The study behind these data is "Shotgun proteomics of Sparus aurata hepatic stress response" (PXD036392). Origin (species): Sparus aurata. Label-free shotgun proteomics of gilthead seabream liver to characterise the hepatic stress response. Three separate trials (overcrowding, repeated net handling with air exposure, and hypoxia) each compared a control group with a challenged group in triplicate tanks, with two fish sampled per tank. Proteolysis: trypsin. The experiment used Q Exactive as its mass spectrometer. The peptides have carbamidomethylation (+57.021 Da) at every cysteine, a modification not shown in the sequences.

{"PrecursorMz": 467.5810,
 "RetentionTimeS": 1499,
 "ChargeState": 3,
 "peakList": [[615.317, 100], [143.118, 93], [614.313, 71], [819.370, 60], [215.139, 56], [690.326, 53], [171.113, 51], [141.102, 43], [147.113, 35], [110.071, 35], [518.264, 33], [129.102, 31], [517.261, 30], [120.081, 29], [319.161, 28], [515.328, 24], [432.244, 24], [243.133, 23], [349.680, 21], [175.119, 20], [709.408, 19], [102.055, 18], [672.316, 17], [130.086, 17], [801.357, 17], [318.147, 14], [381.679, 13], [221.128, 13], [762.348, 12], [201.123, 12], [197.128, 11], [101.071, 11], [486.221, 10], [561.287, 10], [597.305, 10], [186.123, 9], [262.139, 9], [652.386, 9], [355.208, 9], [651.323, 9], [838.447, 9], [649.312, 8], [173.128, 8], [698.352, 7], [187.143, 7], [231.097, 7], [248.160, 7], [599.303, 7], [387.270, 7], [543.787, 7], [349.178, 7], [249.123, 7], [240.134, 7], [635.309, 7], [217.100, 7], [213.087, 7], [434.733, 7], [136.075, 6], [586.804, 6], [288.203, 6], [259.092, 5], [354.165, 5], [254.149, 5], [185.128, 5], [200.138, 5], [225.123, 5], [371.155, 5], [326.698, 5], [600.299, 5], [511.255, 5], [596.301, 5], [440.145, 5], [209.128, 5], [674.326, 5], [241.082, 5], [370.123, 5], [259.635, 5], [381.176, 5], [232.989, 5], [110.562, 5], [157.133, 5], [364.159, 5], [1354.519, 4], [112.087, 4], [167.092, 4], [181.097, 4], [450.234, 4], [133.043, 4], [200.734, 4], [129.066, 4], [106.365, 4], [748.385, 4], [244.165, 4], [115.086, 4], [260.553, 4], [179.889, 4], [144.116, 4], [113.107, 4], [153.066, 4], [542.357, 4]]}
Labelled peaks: y1 = 175.119, y2 = 288.203, y3 = 387.270, y4 = 515.328, y5 = 652.386, y5++ = 326.698, y6 = 709.408, y6++ = 355.208, y7 = 838.447, y9++ = 543.787, b2 = 186.123, y10-H2O++ = 599.303, Imm-Q = 101.071, Imm-E = 102.055, Imm-H = 110.071, Imm-R-NH3 = 112.087, Imm-F = 120.081
Peptide: GKETFEGHQVLR
Estimated confidence: 0.90
Chemical formula: C61H97N19O19
Calculated monoisotopic mass: 1399.7208 Da
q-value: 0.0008
From protein: Carboxypeptidase A1 (CPA1, A0A671V294)
Protein positions: 16-27
Taxon: Sparus aurata
Observed mass: 1399.721 Da
Peptide ends: one end was not made by the enzyme
Order not fixed by the main ion series: G1-K2, T4-F5